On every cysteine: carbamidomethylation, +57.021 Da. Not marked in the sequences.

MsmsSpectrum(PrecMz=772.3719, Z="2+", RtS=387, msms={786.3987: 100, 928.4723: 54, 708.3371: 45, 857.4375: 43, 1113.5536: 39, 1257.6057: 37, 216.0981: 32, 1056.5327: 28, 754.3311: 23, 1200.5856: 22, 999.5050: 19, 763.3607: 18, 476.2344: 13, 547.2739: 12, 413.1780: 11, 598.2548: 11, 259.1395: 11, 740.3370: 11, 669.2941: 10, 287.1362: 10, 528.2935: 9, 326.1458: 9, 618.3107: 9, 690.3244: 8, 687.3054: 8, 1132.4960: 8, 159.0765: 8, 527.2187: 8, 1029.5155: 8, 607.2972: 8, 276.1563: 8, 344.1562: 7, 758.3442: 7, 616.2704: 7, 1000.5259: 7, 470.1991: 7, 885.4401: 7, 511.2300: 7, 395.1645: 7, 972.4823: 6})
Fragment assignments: b2 159.0765; b3 216.0981; a4 259.1395; y2 276.1563; b4 287.1362; b5-H2O 326.1458; b5 344.1562; b6-H2O 413.1780; b7-H2O 470.1991; y4 476.2344; b8-H2O 527.2187; y5 547.2739; b9-H2O 598.2548; b9 616.2704; y6 618.3107; b10-H2O 669.2941; b10 687.3054; b11-H2O 740.3370; b11 758.3442; precursor-H2O++ 763.3607; y8 786.3987; y9 857.4375; y10 928.4723; y11 999.5050; y12 1056.5327; y13 1113.5536; y14 1200.5856; y15 1257.6057
Suggested sequence: SAGAGSGGAAAPAAAAEEK
Reliability: very strong
Elemental formula: C62H102N20O26
Calculated mass: 1542.7274 Da
Mass error: +1.2 ppm
Matched intensity: 80%
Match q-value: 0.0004
Neutral mass: 1542.729 Da
Order not fixed by the main ion series: S1-A2, P12-A13, A16-E17, E18-K19

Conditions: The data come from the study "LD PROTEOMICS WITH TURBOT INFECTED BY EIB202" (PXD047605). In terms of species, the sample is from Scophthalmus maximus. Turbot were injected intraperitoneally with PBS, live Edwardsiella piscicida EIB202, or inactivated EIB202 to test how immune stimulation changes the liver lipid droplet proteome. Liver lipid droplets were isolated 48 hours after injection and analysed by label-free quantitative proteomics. Proteins were cut into peptides with trypsin. The instrument in this experiment was Q Exactive HF; ions were fragmented by HCD.